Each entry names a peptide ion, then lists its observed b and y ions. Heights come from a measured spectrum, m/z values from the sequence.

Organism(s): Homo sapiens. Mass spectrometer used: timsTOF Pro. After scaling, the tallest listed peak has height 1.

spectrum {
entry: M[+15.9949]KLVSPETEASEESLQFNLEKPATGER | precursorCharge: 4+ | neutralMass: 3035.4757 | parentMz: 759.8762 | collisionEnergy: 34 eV
#	MZ	Relative	label
1	276.138	0.556	b2+
2	389.222	0.537	b3+
3	444.233	0.679	y8++
4	451.736	0.481	b8++
5	462.231	0.611	y4+
6	488.290	0.309	b4+
7	516.258	0.463	b9++
8	533.268	0.296	y5+
9	551.776	0.852	b10++
10	575.322	0.383	b5+
11	595.292	0.389	b11++
12	630.321	0.722	y6+
13	631.330	0.463	y11++
14	672.375	0.296	b6+
15	695.360	0.586	y12++
16	724.335	0.475	b13++
17	751.902	0.296	y13++
18	758.416	0.376	y7+
19	795.418	0.852	y14++
20	801.417	0.278	b7+
21	859.939	1.000	y15++
22	887.458	0.333	y8+
23	902.465	0.278	b8+
24	924.460	0.605	y16++
25	967.976	0.562	y17++
26	1000.542	0.296	y9+
27	1003.495	0.364	y18++
28	1031.508	0.210	b9+
29	1102.545	0.494	b10+
30	1114.585	0.271	y10+
31	1118.540	0.525	y20++
32	1261.654	0.463	y11+
33	1318.620	0.253	b12+
34	1389.712	0.130	y12+
}

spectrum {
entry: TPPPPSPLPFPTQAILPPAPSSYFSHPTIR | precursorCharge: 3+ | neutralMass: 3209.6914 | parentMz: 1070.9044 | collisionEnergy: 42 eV
#	MZ	Relative	label
1	486.303	0.516	y4+
2	778.896	1.000	y14++
3	787.435	0.653	b8+
4	1031.556	0.474	b10+
5	1291.643	0.242	y11+
6	1428.752	0.526	b14+
7	1459.733	0.505	y13+
}

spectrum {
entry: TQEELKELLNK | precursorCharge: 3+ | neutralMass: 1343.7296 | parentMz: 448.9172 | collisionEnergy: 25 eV
#	MZ	Relative	label
1	230.114	0.403	b2+
2	261.156	0.667	y2+
3	359.156	0.194	b3+
4	374.240	0.535	y3+
5	429.276	0.442	y7++
6	429.714	0.954	b7++
7	487.324	0.698	y4+
8	488.199	0.520	b4+
9	558.319	0.481	y9++
10	616.366	1.000	y5+
11	622.348	0.465	y10++
12	729.378	0.147	b6+
13	744.461	0.566	y6+
14	857.545	0.457	y7+
15	858.420	0.155	b7+
16	1115.631	0.202	y9+
}

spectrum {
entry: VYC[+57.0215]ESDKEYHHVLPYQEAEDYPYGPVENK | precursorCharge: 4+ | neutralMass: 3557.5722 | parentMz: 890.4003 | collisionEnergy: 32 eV
#	MZ	Relative	label
1	263.139	0.532	b2+
2	390.198	0.746	y3+
3	452.232	0.841	y8++
4	533.764	0.905	y9++
5	586.320	0.587	y5+
6	643.341	0.492	y6+
7	806.404	0.500	y7+
8	830.875	0.619	b13++
9	903.457	0.484	y8+
10	1066.520	0.317	y9+
11	1181.547	0.317	y10+
12	1247.037	0.635	b20++
13	1328.568	1.000	b21++
14	1547.658	0.468	b12+
}

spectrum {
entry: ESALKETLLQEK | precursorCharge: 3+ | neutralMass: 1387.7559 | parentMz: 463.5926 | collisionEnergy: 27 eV
#	MZ	Relative	label
1	401.203	0.910	b4+
2	404.214	0.754	y3+
3	517.298	1.000	y4+
4	557.311	0.606	b10++
5	586.848	0.623	y10++
6	630.364	0.500	y11++
7	630.382	0.861	y5+
8	731.430	0.517	y6+
9	759.388	0.418	b7+
10	860.472	0.623	y7+
11	988.567	0.533	y8+
}

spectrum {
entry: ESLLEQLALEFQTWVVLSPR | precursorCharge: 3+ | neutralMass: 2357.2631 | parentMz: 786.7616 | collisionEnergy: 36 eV
#	MZ	Relative	label
1	330.166	0.405	b3+
2	359.204	0.370	y3+
3	443.250	0.755	b4+
4	472.288	0.545	y4+
5	479.279	0.465	y8++
6	543.309	0.130	y9++
7	571.356	0.505	y5+
8	616.843	0.345	y10++
9	670.425	1.000	y6+
10	700.351	0.220	b6+
11	813.435	0.340	b7+
12	856.504	0.195	y7+
13	884.472	0.100	b8+
14	957.552	0.320	y8+
15	997.556	0.055	b9+
16	1085.610	0.220	y9+
17	1126.599	0.170	b10+
18	1232.679	0.310	y10+
19	1273.667	0.230	b11+
20	1361.721	0.180	y11+
}

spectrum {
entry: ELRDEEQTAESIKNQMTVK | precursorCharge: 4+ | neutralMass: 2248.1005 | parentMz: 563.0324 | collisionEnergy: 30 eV
#	MZ	Relative	label
1	243.134	0.208	b2+
2	246.181	0.179	y2+
3	347.229	0.398	y3+
4	386.677	0.305	b6++
5	399.235	0.401	b3+
6	424.737	0.259	y7++
7	478.269	0.126	y4+
8	481.279	0.193	y8++
9	501.230	0.249	b8++
10	514.262	0.540	b4+
11	524.795	0.184	y9++
12	589.316	1.000	y10++
13	606.328	0.163	y5+
14	624.834	0.409	y11++
15	643.305	0.751	b5+
16	675.358	0.768	y12++
17	720.371	0.430	y6+
18	739.388	0.206	y13++
19	772.347	0.591	b6+
20	848.466	0.329	y7+
21	886.427	0.182	b15++
22	900.406	0.187	b7+
23	961.550	0.294	y8+
24	1001.453	0.064	b8+
25	1002.471	0.061	b17++
26	1048.582	0.193	y9+
27	1060.536	0.184	y18++
28	1072.491	0.126	b9+
29	1177.625	0.059	y10+
}

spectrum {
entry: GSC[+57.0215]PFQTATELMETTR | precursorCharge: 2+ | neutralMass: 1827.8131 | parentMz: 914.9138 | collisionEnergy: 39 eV
#	MZ	Relative	label
1	305.091	0.292	b3+
2	377.214	1.000	y3+
3	402.144	0.378	b4+
4	506.257	0.388	y4+
5	549.213	0.239	b5+
6	637.297	0.277	y5+
7	677.271	0.378	b6+
8	750.381	0.463	y6+
9	778.319	0.138	b7+
10	849.356	0.144	b8+
11	879.424	0.309	y7+
12	950.404	0.314	b9+
13	980.472	0.612	y8+
14	1051.509	0.654	y9+
15	1079.446	0.106	b10+
16	1152.557	0.569	y10+
17	1280.615	0.388	y11+
18	1427.683	0.378	y12+
19	1524.736	0.176	y13+
}

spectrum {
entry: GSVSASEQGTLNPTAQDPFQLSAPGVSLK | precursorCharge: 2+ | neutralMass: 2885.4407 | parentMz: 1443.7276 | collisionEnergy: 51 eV
#	MZ	Relative	label
1	347.229	0.814	y3+
2	600.372	0.897	y6+
3	671.409	0.536	y7+
4	746.332	0.825	b8+
5	758.441	0.546	y8+
6	871.525	1.000	y9+
7	999.583	0.866	y10+
8	1131.528	0.670	b12+
9	1243.704	0.443	y12+
10	1358.731	0.608	y13+
}